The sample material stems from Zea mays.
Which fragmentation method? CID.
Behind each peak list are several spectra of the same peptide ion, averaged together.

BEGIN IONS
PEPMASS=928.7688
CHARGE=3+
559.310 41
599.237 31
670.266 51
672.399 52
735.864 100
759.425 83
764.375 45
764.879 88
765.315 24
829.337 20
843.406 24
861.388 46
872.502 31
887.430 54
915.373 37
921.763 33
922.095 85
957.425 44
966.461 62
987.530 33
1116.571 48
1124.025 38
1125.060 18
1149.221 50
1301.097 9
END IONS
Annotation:
- y5, 559.31
- internal-PNSNDA, 599.24
- y6, 672.40
- y14++, 735.86
- y7, 759.43
- y15++, 764.38
- y17++, 843.41
- y8, 872.50
- y9, 987.53
- y10, 1116.57
Call: [Acetyl]-AAPNSNDAASASGTGPAGEEDISIEALAR (90%)
Modifications: acetylation on the N-terminus | Share of listed intensity explained: 43%